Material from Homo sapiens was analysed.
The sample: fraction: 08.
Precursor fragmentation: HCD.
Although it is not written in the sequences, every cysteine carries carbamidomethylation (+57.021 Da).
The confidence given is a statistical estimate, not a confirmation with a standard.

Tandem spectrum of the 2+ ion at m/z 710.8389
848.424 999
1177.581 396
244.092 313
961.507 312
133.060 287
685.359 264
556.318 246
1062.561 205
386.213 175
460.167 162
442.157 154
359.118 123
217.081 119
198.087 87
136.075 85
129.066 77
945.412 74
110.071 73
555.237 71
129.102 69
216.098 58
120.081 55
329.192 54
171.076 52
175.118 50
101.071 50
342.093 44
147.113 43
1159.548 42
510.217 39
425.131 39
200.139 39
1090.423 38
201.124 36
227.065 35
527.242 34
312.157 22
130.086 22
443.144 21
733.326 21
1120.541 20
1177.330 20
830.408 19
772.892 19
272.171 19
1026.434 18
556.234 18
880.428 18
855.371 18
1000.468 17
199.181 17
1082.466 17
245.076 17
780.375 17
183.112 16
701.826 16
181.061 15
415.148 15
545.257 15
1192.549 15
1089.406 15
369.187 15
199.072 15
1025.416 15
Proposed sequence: NQ[+0.9840]DTIYEGIGGPR
Match confidence: about even
Lower-ranked matches: N[+0.9840]QDTIYEGIGGPR (about even)
The peaks do not settle the modification site.
Precursor neutral mass: 1419.663 Da
Explained peaks (top candidate):
- 175.118: y1
- 272.171: y2
- 329.192: y3
- 386.213: y4
- 556.318: y6
- 685.359: y7
- 848.424: y8
- 961.507: y9
- 1062.561: y10
- 1177.581: y11
- 244.092: b2
- 359.118: b3
- 460.167: b4
- 369.187: y4-NH3
- 830.408: y8-H2O
- 227.065: b2-NH3
- 342.093: b3-NH3
- 442.157: b4-H2O
- 443.144: b4-NH3
- 555.237: b5-H2O
- 216.098: a2
- 701.826: parent-H2O++
- 199.072: internal-DT-H2O
- 217.081: internal-DT
- 245.076: internal-Q[+0.9840]D
- 136.075: immonium Y